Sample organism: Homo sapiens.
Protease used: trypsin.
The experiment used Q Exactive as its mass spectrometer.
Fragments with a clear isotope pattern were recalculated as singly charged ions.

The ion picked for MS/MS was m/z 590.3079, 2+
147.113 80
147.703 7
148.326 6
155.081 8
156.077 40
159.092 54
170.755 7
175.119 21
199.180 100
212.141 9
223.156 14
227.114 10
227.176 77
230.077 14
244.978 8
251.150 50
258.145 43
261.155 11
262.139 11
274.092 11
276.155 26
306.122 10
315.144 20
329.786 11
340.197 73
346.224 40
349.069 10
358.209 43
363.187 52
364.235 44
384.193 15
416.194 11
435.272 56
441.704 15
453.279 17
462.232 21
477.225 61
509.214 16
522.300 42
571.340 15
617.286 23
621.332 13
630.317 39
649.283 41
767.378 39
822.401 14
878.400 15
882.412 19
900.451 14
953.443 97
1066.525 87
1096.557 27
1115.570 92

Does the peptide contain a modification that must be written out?
No, nothing to report.

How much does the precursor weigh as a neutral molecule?
(m/z − 1.00728) × 2 = 1178.601 Da.

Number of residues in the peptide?
A total of 11 residues.

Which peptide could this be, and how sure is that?
LLADHANSPNK
Conf.: 99%

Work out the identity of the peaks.
147.113 → y1
261.155 → y2
358.209 → y3
630.317 → y6
767.378 → y7
384.193 → y7^2+
882.412 → y8
441.704 → y8^2+
953.443 → y9
477.225 → y9^2+
1066.525 → y10
227.176 → b2
621.332 → b6
822.401 → b8
340.197 → y3-H2O
199.180 → a2

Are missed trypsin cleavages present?
The peptide contains none.

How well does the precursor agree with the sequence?
The theoretical value, m/z 590.3095, yields a relative error of -2.7 ppm.

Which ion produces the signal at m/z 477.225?
The ion observed at m/z 477.225 is y9^2+. It represents the last 9 residues (ADHANSPNK), charge 2+.

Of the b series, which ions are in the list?
b2, b6 and b8.